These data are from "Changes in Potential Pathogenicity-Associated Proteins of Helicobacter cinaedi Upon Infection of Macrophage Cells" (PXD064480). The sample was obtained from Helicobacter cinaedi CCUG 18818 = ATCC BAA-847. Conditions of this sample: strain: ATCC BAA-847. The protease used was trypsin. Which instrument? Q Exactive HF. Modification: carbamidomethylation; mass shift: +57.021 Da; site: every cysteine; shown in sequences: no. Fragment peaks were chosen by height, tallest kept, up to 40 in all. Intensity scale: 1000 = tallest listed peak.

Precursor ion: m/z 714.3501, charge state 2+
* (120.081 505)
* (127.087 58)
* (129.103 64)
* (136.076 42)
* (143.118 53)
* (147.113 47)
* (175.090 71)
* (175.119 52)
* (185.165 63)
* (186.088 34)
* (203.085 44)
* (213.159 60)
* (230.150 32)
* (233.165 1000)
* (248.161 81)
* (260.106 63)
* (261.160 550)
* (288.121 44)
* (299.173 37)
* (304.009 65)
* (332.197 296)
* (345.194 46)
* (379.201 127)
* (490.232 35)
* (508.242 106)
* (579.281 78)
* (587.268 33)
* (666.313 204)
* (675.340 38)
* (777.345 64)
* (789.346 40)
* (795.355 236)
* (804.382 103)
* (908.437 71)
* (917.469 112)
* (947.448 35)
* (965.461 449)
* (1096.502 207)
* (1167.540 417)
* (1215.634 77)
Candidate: FIAMGIESAEMTK [almost certain, 99%]
PTMs: none
Elemental formula: C62H102N14O20S2
Precursor mass error: +1.4 ppm
Share of listed intensity explained: 84%
Cleavages seen: 11 of 12
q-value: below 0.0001
Observed mass: 1426.686 Da
Order taken from the database: F1-I2
Marked peaks:
- F immonium, 120.08
- y1-H2O, 129.10
- y1, 147.11
- int AM-CO, 175.09
- int AM, 203.09
- y2-H2O, 230.15
- a2, 233.17
- y2, 248.16
- int AMG, 260.11
- b2, 261.16
- int ESA, 288.12
- b3, 332.20
- y3, 379.20
- y4-H2O, 490.23
- y4, 508.24
- y5, 579.28
- y6, 666.31
- y7-H2O, 777.35
- y7, 795.36
- y8, 908.44
- y9-H2O, 947.45
- y9, 965.46
- y10, 1096.50
- y11, 1167.54